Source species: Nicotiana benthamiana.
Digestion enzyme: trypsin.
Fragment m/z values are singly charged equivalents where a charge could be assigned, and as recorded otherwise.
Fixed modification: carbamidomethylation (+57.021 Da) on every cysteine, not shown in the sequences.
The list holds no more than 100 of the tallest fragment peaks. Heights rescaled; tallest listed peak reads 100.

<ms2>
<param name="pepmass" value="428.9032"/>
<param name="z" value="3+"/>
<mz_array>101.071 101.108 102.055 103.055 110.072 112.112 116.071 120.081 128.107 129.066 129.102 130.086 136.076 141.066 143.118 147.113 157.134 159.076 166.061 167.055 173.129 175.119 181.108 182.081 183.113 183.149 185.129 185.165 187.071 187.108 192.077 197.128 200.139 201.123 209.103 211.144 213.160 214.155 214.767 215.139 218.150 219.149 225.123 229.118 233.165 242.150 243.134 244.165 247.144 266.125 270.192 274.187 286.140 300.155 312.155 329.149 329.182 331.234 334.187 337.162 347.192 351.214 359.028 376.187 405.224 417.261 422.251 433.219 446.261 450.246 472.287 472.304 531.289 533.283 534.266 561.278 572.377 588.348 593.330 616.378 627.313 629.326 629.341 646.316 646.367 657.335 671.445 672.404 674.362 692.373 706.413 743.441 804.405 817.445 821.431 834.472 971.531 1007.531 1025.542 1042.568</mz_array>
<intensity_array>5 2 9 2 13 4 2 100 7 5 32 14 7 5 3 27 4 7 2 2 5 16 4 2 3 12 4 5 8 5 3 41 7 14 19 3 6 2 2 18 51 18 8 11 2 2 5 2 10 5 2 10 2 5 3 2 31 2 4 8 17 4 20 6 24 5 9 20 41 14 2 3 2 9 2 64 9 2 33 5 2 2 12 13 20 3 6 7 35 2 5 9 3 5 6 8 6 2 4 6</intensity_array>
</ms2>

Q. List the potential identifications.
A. ELAHQIFVEAK
Confidence: 0.99

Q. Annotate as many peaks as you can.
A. 147.113 y1, 218.150 y2, 347.192 y3, 446.261 y4, 593.330 y5, 706.413 y6, 834.472 y7, 971.531 y8, 1042.568 y9, 243.134 b2, 692.373 b6, 129.102 y1-H2O, 130.086 y1-NH3, 200.139 y2-H2O, 201.123 y2-NH3, 329.182 y3-H2O, 817.445 y7-NH3, 1025.542 y9-NH3, 225.123 b2-H2O, 433.219 b4-H2O, 561.278 b5-H2O, 674.362 b6-H2O, 821.431 b7-H2O, 102.055 a1, 215.139 a2, 157.134 LA-CO internal, 181.108 AH-CO internal, 185.129 LA internal, 209.103 AH internal, 214.155 QI-CO internal, 219.149 FV-CO internal, 229.118 VE internal, 242.150 QI internal, 247.144 FV internal, 266.125 HQ internal, 300.155 VEA internal, 337.162 AHQ internal, 376.187 FVE internal, 450.246 LAHQ internal, 101.071 immonium Q, 101.108 immonium K, 110.072 immonium H, 120.081 immonium F

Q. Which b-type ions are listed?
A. b2 and b6.

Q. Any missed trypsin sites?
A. The peptide contains none.